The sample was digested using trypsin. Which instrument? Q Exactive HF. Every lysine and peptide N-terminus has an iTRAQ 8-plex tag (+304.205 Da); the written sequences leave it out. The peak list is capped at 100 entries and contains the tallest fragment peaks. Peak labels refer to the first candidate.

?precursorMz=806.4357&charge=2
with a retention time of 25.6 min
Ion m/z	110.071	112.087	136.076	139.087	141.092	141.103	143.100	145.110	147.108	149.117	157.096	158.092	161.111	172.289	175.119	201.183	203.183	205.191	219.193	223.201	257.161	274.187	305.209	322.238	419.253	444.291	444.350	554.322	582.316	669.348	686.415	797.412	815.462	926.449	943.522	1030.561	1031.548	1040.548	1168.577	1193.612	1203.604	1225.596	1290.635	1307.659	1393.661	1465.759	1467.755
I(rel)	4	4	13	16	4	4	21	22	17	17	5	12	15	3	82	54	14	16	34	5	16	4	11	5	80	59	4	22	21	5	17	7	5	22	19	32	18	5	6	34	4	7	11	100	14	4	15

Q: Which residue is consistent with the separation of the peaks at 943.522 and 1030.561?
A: A difference of 87.039 is observed; it matches serine (S), residue mass 87.032.

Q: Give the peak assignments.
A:
| m/z | ion |
|---|---|
| 112.087 | immonium R-17 |
| 136.076 | immonium Y |
| 158.092 | y1-17 |
| 175.119 | y1 |
| 257.161 | y2-17 |
| 274.187 | y2 |
| 419.253 | b1 |
| 444.291 | y4 |
| 554.322 | a2 |
| 582.316 | b2 |
| 669.348 | b3 |
| 686.415 | y6 |
| 797.412 | b5 |
| 815.462 | y7 |
| 926.449 | b6 |
| 943.522 | y9 |
| 1030.561 | y10 |
| 1168.577 | b8 |
| 1193.612 | y11 |
| 1225.596 | b9 |

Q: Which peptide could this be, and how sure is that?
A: NYSGAELEGLVR
Reliability: 99%

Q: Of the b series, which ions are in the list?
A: b1, b2, b3, b5, b6, b8 and b9.